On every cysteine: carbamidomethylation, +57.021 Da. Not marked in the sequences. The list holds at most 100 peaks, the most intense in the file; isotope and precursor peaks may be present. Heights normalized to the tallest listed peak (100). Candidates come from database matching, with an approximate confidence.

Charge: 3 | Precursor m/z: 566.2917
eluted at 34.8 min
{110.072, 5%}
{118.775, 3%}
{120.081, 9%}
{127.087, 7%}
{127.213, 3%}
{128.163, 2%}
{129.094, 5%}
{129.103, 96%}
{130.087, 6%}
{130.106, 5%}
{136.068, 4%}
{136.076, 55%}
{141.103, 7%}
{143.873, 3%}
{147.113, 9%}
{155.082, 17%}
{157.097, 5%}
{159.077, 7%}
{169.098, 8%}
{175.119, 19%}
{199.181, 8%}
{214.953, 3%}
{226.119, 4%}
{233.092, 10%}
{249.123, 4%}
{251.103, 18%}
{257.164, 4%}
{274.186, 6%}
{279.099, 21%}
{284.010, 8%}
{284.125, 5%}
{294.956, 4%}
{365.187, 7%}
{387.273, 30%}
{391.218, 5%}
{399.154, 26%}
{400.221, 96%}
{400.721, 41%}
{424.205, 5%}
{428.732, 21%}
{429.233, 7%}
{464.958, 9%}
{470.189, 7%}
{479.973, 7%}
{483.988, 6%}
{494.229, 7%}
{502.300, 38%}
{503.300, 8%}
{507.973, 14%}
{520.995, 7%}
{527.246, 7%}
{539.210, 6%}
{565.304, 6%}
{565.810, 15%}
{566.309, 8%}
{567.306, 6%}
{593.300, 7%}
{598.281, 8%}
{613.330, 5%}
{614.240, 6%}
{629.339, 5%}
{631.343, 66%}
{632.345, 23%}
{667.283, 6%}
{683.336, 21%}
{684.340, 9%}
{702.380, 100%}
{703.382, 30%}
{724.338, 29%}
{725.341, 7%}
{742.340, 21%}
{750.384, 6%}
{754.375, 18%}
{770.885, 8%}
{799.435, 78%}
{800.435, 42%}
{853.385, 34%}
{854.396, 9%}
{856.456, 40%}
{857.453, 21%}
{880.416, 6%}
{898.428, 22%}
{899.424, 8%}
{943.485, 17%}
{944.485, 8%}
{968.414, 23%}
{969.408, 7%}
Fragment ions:
| m/z | ion |
|---|---|
| 175.119 | y1+ +R |
| 274.186 | y2+ +V |
| 387.273 | y3+ +L |
| 502.300 | y4+ +D |
| 631.343 | y5+ +E |
| 702.380 | y6+ +A |
| 799.435 | y7+ +P |
| 400.221 | y7++ |
| 856.456 | y8+ +G |
| 428.732 | y8++ |
| 943.485 | y9+ +S |
| 770.885 | y15++ |
| 157.097 | b2+ +GV |
| 683.336 | b7+ |
| 754.375 | b8+ +A |
| 898.428 | b10+ +SG |
| 598.281 | b13++ +PAE |
| 257.164 | y2-NH3+ |
| 613.330 | y5-H2O+ |
| 391.218 | y7-H2O++ |
| 880.416 | b10-H2O+ |
| 129.103 | a2+ |
| 127.087 | internal PG-CO |
| 141.103 | internal PA-CO |
| 155.082 | internal PG |
| 159.077 | internal AS |
| 169.098 | internal PA |
| 226.119 | internal GPA |
| 284.125 | internal PGE |
| 399.154 | internal PGED |
| 470.189 | internal PGEDA |
| 130.106 | a2+ isotope |
| 400.721 | y7++ isotope |
| 429.233 | y8++ isotope |
| 503.300 | y4+ isotope |
| 632.345 | y5+ isotope |
| 684.340 | b7+ isotope |
| 703.382 | y6+ isotope |
| 800.435 | y7+ isotope |
| 857.453 | y8+ isotope |
| 899.424 | b10+ isotope |
| 944.485 | y9+ isotope |
Proposed sequence: GVKPGEDASGPAEDLVR (confident)
Elemental formula: C71H117N21O27; Calculated monoisotopic mass: 1695.8428 Da; Precursor error: +6.2 ppm; Taxon: Homo sapiens; Observed mass: 1695.853 Da

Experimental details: Sample from Homo sapiens. Fragmentation by HCD.